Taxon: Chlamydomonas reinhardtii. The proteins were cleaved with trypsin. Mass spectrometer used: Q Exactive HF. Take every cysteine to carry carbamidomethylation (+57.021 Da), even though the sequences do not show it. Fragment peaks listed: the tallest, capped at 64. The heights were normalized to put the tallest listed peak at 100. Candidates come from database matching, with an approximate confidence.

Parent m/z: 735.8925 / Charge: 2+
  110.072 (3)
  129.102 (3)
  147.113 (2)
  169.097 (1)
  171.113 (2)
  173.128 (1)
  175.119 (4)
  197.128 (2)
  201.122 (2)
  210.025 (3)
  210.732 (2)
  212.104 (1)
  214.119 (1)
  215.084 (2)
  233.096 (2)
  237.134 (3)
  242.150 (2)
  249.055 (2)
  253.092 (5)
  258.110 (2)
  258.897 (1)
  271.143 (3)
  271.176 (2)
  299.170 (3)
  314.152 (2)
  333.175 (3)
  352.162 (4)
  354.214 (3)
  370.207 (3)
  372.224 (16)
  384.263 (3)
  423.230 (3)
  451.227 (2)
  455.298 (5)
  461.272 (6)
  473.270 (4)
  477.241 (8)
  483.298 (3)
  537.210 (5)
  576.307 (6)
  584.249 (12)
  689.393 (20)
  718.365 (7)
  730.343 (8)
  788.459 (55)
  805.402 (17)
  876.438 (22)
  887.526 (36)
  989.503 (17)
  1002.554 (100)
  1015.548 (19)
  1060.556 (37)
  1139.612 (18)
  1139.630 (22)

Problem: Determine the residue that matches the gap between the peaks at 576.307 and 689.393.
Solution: A residue mass of 113.084, that of leucine or isoleucine (L/I), matches the observed gap of 113.086.

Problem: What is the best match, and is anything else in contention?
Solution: MTVHDVVLVGGSTR
Confidence: 0.99

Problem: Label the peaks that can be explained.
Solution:
- y10, 1002.55
- y8, 788.46
- y9, 887.53
- y7, 689.39
- y11, 1139.61
- b5, 584.25
- y5, 477.24
- y6, 576.31
- HD internal, 253.09
- y1, 175.12
- VHD internal, 352.16
- H immonium, 110.07
- VH internal, 237.13
- b2, 233.10
- TV internal, 201.12
- b3-H2O, 314.15
- VHDV internal, 451.23
- b2-H2O, 215.08
- VGG internal, 214.12
- TV-CO internal, 173.13
Probable co-eluting peptide: LGAGLALASSSATPGAK, 2+, precursor 736.41. Ions: y1 147.11, b2 171.11, b3 242.15, b4 299.17, y4 372.22, y5 473.27, y9 805.40, y10 876.44, y12 1060.56